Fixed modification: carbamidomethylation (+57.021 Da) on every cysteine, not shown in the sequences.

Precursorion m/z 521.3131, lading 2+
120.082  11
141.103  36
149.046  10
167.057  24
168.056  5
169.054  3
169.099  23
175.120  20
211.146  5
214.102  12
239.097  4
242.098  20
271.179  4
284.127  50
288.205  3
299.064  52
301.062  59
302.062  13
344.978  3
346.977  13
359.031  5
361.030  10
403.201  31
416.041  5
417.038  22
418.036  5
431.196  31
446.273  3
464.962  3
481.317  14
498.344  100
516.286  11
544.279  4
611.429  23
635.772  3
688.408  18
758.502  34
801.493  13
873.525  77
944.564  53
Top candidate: PADFIPILR
Conf.: 99%
Mass error: +9.4 ppm; Bond coverage: 7 of 8; Species: Homo sapiens; Stretches of unproven order: P6-I7
Fragment annotation:
  120.082 imm F
  141.103 a2
  169.099 b2
  175.120 y1
  211.146 internal-IP
  271.179 y2-NH3
  284.127 b3
  288.205 y2
  403.201 a4
  431.196 b4
  481.317 y4-NH3
  498.344 y4
  516.286 a5
  544.279 b5
  611.429 y5
  758.502 y6
  873.525 y7
  944.564 y8

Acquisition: The biological source of the sample is Homo sapiens. Fragmentation was carried out by HCD.